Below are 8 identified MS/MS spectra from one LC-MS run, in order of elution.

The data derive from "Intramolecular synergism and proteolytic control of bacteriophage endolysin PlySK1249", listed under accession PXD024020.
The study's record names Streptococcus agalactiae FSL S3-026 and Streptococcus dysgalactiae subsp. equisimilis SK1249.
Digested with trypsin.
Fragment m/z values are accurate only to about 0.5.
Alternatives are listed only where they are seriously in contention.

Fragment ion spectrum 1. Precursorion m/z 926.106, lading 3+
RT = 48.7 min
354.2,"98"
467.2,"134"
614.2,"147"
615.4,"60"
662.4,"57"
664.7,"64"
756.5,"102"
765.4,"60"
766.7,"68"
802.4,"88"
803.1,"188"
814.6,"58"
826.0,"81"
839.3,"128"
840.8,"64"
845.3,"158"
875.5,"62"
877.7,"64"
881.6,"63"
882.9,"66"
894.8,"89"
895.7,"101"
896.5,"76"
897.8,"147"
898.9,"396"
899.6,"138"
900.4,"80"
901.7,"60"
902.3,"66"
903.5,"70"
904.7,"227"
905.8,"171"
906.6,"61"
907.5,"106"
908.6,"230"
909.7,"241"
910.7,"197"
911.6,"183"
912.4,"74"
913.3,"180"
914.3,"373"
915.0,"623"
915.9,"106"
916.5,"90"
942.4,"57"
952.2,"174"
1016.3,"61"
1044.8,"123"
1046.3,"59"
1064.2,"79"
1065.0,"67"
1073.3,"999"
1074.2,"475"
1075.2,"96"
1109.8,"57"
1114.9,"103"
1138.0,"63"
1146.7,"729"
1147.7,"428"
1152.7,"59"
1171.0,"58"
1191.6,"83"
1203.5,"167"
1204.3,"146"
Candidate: ENQIM[Oxidation]GGQNNYALASHHVFGLTGSSK (0.90)
Elemental formula: C118H182N36O40S; Calculated monoisotopic mass: 2775.3035 Da; Matched intensity: 31%; Taxon: Streptococcus agalactiae
Labelled peaks:
- 664.7: y13++
- 756.5: y15++ +AL
- 894.8: y17++ +NY
- 952.2: y18++ +N
- 1016.3: y19++ +Q
- 1044.8: y20++ +G
- 1073.3: y21++ +G
- 1146.7: y22++ +M[Oxidation]
- 1203.5: y23++ +I
- 845.3: y24+++ +Q
- 354.2: b3-H2O+
- 467.2: b4-H2O+
- 614.2: b5-H2O+
- 615.4: b5-H2O+ iso1

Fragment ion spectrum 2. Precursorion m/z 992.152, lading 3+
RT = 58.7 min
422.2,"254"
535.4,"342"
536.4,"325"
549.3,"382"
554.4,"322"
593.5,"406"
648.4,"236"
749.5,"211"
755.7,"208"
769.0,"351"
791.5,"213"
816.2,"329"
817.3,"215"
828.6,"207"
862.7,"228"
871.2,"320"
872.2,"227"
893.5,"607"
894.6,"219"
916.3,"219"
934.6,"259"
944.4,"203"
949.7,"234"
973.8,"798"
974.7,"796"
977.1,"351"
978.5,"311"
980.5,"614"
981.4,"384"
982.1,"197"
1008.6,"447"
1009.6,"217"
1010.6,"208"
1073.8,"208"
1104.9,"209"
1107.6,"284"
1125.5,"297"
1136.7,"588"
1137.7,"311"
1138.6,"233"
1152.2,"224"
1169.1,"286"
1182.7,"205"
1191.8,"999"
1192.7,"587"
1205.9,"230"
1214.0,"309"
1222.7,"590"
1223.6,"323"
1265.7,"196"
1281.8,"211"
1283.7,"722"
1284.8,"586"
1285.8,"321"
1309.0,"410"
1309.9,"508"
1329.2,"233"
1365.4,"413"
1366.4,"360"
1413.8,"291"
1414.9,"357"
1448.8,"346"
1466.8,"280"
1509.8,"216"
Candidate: YRNDLEMTITSNAGSVDVDGKDYAIVK (0.99)
Elemental formula: C127H204N34O46S; Calculated monoisotopic mass: 2973.4390 Da; Matched intensity: 39%; Taxon: Streptococcus agalactiae
Labelled peaks:
- 593.5: y5+
- 893.5: y8+ +GKD
- 1008.6: y9+ +D
- 1107.6: y10+ +V
- 554.4: y10++
- 1222.7: y11+ +D
- 769.0: y15++
- 1214.0: y23++
- 549.3: b4+
- 791.5: b6+ +LE
- 1136.7: b9+ +MTI
- 1509.8: b13+
- 755.7: b13++
- 934.6: b17++
- 1191.8: b22++
- 1309.0: b24++ +YA
- 1365.4: b25++ +I
- 1414.9: b26++ +V
- 1182.7: b22-H2O++
- 894.6: y8+ iso1
- 1009.6: y9+ iso1
- 1137.7: b9+ iso1
- 1223.6: y11+ iso1

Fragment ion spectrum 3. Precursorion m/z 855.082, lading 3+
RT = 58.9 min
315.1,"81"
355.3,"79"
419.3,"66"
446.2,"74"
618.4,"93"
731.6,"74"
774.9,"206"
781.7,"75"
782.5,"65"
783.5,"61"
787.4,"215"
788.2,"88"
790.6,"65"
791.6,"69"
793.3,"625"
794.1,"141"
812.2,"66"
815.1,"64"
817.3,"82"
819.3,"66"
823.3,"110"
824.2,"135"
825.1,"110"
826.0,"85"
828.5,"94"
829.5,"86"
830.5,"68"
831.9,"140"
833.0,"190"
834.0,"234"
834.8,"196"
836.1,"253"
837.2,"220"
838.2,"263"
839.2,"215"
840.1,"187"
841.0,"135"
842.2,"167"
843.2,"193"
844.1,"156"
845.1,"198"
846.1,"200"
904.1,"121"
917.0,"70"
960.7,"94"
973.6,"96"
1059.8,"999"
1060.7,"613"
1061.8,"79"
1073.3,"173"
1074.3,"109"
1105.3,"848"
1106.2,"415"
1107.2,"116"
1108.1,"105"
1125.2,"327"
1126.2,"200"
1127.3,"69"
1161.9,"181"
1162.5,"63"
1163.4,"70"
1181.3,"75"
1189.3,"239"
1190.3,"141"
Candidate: SVQMPTLEDDGKGNMTQIQAPFR (0.90)
Elemental formula: C108H175N31O37S2; Calculated monoisotopic mass: 2562.2207 Da; Matched intensity: 28%
Labelled peaks:
- 419.3: y3+ +PFR
- 618.4: y5+ +QA
- 731.6: y6+ +I
- 904.1: y16++
- 1059.8: y19++ +PTL
- 1125.2: y20++ +M
- 1189.3: y21++ +Q
- 315.1: b3+ +SVQ
- 446.2: b4+ +M
- 917.0: b17++
- 973.6: b18++ +I
- 1073.3: b20++ +QA
- 793.3: y21+++ or b15-H2O++
- 960.7: y17++ or y8+

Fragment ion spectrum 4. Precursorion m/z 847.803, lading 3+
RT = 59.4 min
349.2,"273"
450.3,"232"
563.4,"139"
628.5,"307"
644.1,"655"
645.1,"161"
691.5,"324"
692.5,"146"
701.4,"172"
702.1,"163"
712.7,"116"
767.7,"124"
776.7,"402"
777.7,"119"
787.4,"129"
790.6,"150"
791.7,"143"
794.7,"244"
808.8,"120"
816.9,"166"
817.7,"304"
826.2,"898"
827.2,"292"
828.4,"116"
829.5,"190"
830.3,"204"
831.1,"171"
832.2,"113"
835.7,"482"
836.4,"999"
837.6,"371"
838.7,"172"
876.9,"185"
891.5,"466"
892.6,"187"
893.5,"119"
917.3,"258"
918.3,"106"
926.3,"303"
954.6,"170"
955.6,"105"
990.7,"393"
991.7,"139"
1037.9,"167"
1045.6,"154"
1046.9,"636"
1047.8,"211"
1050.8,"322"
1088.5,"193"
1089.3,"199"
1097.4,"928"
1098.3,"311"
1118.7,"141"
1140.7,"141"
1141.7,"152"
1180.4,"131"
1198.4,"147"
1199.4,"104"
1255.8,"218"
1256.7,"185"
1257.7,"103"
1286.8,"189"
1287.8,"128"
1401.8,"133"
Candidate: KINLSANNVSVDPAQVTVQLTTTK (0.99)
Elemental formula: C109H189N31O38; Calculated monoisotopic mass: 2540.3810 Da; Matched intensity: 54%
Labelled peaks:
- 349.2: y3+ +TTK
- 450.3: y4+ +T
- 563.4: y5+ +L
- 691.5: y6+ +Q
- 790.6: y7+ +V
- 891.5: y8+ +T
- 990.7: y9+ +V
- 1118.7: y10+ +Q
- 1286.8: y12+ +PA
- 644.1: y12++
- 1401.8: y13+ +D
- 701.4: y13++
- 794.7: y15++ +SV
- 954.6: b9+
- 1140.7: b11+ +SV
- 1255.8: b12+ +D
- 628.5: b12++
- 712.7: b14++ +PA
- 776.7: b15++ +Q
- 826.2: b16++ +V
- 926.3: b18++ +TV
- 1046.9: b20++ +QL
- 1097.4: b21++ +T
- 1198.4: b23++ or y23-H2O++
- 692.5: y6+ iso1
- 892.6: y8+ iso1
- 955.6: b9+ iso1
- 991.7: y9+ iso1
- 1256.7: b12+ iso1
- 1287.8: y12+ iso1

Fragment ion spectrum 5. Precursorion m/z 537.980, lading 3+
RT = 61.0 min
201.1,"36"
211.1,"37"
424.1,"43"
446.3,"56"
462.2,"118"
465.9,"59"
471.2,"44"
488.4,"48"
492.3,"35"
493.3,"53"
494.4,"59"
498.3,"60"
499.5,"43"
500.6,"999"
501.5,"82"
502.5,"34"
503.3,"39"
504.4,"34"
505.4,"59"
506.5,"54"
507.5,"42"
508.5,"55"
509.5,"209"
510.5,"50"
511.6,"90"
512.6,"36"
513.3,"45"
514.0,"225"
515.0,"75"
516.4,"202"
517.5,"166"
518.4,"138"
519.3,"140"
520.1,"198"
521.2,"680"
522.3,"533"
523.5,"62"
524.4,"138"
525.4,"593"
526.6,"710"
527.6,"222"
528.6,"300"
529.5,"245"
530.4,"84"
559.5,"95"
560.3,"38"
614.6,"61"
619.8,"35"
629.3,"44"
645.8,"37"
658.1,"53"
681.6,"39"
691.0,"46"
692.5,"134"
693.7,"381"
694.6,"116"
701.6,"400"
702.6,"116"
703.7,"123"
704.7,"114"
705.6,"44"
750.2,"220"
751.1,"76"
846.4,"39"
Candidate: IPSSWTGLVGLKPTR (0.90)
Elemental formula: C74H122N20O20; Calculated monoisotopic mass: 1610.9144 Da; Matched intensity: 27%
Labelled peaks:
- 521.2: y10++
- 658.1: y12++ +SW
- 701.6: y13++ +S
- 750.2: y14++ +P
- 500.6: y14+++
- 211.1: b2+ +IP
- 692.5: y13-H2O++

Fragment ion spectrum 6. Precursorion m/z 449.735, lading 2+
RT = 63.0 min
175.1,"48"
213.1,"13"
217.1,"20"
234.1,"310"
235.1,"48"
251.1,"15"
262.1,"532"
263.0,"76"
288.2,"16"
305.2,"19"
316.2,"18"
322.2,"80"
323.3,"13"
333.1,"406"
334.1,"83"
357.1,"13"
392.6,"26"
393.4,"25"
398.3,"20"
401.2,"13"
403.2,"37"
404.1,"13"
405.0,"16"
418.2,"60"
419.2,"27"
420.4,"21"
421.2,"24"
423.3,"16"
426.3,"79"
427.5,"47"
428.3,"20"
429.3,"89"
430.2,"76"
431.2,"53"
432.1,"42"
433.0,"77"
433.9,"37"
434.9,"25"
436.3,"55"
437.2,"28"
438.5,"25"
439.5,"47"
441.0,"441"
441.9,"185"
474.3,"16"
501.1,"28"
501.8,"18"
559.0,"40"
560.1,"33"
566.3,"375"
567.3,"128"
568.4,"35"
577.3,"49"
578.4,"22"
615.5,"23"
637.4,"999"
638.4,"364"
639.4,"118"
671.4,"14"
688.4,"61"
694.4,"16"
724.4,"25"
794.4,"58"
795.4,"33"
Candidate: NFALMFR (0.99)
Elemental formula: C42H63N11O9S; Calculated monoisotopic mass: 897.4531 Da; Matched intensity: 69%
Labelled peaks:
- 175.1: y1+ +R
- 322.2: y2+ +F
- 566.3: y4+ +LM
- 637.4: y5+ +A
- 262.1: b2+ +NF
- 333.1: b3+ +A
- 577.3: b5+ +LM
- 724.4: b6+ +F
- 436.3: y3-NH3+
- 429.3: b4-NH3+
- 234.1: a2+
- 418.2: a4+
- 441.0: precursor-H2O++
- 567.3: y4+ iso1
- 578.4: b5+ iso1
- 638.4: y5+ iso1

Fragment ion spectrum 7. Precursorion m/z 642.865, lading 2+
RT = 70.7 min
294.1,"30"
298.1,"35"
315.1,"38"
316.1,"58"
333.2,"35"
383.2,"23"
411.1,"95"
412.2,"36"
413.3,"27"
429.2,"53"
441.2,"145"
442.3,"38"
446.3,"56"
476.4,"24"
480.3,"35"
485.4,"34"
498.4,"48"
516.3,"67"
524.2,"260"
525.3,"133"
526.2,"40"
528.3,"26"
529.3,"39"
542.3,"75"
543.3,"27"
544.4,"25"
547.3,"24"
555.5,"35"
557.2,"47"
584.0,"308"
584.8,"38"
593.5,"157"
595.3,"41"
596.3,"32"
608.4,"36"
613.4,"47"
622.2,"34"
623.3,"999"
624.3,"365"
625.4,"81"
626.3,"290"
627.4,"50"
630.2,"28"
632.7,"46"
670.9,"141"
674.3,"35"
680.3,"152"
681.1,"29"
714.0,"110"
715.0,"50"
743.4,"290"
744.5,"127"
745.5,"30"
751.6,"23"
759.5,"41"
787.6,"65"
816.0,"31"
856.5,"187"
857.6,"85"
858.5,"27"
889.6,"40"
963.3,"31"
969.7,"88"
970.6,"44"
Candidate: EWILVPTLEGK (0.99)
Elemental formula: C61H97N13O17; Calculated monoisotopic mass: 1283.7125 Da; Matched intensity: 56%; Taxon: Streptococcus agalactiae
Labelled peaks:
- 333.2: y3+ +EGK
- 446.3: y4+ +L
- 547.3: y5+ +T
- 743.4: y7+ +VP
- 856.5: y8+ +L
- 969.7: y9+ +I
- 542.3: b4+
- 315.1: y3-H2O+
- 529.3: y5-H2O+
- 626.3: y6-H2O+
- 298.1: b2-H2O+
- 411.1: b3-H2O+
- 524.2: b4-H2O+
- 623.3: b5-H2O+
- 613.4: a5+
- 412.2: b3-H2O+ iso1
- 543.3: b4+ iso1
- 624.3: b5-H2O+ iso1
- 744.5: y7+ iso1
- 857.6: y8+ iso1
- 970.6: y9+ iso1

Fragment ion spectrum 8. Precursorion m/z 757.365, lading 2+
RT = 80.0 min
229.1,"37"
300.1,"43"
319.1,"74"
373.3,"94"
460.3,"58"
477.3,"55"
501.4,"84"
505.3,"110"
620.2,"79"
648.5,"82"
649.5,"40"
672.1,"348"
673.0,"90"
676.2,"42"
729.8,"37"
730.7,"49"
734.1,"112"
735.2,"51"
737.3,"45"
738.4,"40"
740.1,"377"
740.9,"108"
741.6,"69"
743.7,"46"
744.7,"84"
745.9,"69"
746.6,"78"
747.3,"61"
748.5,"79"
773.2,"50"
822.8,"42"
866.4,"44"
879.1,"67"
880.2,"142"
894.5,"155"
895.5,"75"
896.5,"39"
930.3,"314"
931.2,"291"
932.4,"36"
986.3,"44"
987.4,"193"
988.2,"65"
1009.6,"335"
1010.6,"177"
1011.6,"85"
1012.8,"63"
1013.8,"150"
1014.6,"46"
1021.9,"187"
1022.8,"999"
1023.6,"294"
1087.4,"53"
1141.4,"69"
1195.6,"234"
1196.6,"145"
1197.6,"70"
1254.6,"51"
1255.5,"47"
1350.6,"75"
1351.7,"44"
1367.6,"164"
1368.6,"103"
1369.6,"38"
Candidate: GNFWDMDFQLLK (0.99)
Elemental formula: C71H100N16O19S; Calculated monoisotopic mass: 1512.7071 Da; Matched intensity: 37%
Labelled peaks:
- 373.3: y3+ +LLK
- 501.4: y4+ +Q
- 648.5: y5+ +F
- 894.5: y7+ +MD
- 1009.6: y8+ +D
- 1195.6: y9+ +W
- 672.1: y10++ +F
- 319.1: b3+ +GNF
- 505.3: b4+ +W
- 620.2: b5+ +D
- 866.4: b7+ +MD
- 1141.4: b9+ +FQ
- 1254.6: b10+ +L
- 1367.6: b11+ +L
- 1350.6: b11-NH3+
- 477.3: a4+
- 748.5: precursor-H2O++
- 649.5: y5+ iso1
- 895.5: y7+ iso1
- 1010.6: y8+ iso1
- 1196.6: y9+ iso1
- 1255.5: b10+ iso1
- 1351.7: b11-NH3+ iso1
- 1368.6: b11+ iso1